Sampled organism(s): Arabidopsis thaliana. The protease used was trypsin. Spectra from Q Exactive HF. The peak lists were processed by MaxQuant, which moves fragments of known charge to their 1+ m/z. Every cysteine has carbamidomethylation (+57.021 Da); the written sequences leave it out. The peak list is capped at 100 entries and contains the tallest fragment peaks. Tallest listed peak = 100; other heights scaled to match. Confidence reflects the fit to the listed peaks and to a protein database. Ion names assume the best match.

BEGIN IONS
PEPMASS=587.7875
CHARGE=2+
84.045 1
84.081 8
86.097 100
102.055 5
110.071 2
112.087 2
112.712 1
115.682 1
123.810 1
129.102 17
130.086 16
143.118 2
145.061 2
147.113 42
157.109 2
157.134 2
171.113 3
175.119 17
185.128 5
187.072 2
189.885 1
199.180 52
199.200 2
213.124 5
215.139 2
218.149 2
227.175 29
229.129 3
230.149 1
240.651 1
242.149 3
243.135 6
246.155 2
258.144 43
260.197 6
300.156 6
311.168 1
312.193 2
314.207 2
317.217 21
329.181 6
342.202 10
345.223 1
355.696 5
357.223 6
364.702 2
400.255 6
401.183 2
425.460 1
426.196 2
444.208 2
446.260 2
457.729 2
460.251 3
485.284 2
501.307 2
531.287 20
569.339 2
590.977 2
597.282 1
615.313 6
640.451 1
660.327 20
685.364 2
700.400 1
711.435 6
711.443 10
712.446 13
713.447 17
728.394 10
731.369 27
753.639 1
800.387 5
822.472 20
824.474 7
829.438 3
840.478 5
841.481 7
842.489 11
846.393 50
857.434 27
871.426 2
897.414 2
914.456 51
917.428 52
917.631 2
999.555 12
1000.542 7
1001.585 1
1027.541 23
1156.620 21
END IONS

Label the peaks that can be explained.
y1+ +R (175.12); y2+ +A (246.16); y3+ +V (345.22); y4+ +S(+27.99) (460.25); y5+ +A (531.29); y6+ +E (660.33); y7+ +A (731.37); y8+ +D (846.39); y9+ +A (917.43); b2+ +SG (145.06); b3+ +L (258.14); b4+ +A (329.18); b5+ +D (444.21); y1-H2O+ (157.11); y2-NH3+ (229.13); b4-H2O+ (311.17); b5-H2O+ (426.20); a3+ (230.15); int. GLA (242.15); int. LAD (300.16); imm(E-H2O) (84.05); imm(L/I) (86.10); imm(E) (102.06); imm(R-NH3) (112.09)

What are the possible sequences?
SGLADAEAS(+27.99)VAR - 90%